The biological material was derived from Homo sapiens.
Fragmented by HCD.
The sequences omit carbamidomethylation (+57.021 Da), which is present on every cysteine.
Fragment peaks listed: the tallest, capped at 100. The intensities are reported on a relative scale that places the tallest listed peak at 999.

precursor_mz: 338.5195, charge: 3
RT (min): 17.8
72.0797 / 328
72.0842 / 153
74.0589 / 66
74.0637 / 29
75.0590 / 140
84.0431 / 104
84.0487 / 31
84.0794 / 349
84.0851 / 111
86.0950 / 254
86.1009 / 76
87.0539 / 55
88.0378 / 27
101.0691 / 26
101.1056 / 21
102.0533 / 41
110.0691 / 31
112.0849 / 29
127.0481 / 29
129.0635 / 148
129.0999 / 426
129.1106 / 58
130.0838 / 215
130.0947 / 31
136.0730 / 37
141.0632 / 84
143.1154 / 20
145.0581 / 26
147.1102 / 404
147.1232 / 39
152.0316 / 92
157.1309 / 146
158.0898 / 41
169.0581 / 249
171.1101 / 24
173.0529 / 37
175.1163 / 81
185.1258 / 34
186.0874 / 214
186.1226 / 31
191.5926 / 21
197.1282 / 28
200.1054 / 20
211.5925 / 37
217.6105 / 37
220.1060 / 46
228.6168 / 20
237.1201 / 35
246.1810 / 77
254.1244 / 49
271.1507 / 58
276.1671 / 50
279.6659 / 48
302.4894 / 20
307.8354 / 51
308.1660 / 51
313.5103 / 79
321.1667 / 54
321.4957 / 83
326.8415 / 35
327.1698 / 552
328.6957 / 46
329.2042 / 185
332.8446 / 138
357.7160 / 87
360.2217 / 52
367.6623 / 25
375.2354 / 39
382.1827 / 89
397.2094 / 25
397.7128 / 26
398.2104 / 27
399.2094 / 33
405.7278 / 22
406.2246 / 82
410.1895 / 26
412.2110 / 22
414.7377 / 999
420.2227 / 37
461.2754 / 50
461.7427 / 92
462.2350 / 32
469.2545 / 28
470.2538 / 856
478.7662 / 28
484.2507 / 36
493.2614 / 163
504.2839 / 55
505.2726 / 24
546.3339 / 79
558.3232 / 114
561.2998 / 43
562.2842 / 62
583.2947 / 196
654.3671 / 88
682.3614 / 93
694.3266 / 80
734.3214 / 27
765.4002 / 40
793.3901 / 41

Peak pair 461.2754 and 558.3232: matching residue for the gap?
Spacing 97.0478 -> proline (P), residue mass 97.0528.

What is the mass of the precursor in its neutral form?
Result 1012.537 Da; calc: (m/z − 1.00728) × 3.

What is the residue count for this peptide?
The peptide is 9 residues long.

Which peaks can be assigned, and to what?
147.11 -> y1, 74.06 -> y1++, 246.18 -> y2, 360.22 -> y3, 461.28 -> y4, 558.32 -> y5, 279.67 -> y5++, 357.72 -> y6++, 414.74 -> y7++, 478.77 -> y8++, 186.09 -> b2, 228.62 -> b4++, 130.08 -> y1-NH3, 271.15 -> y5-NH3++, 405.73 -> y7-H2O++, 406.22 -> y7-NH3++, 470.25 -> y8-NH3++, 169.06 -> b2-NH3, 220.11 -> b4-NH3++, 158.09 -> a2, 332.84 -> precursor-NH3+++, 399.21 -> int. QNR, 469.25 -> int. NRPT, 72.08 -> immonium V, 84.04 -> immonium Q-NH3, 84.08 -> immonium K-NH3, 87.05 -> immonium N, 101.07 -> immonium Q, 101.11 -> immonium K

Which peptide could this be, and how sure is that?
GQNRPTNVK 90%

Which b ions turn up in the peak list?
b2 and b4.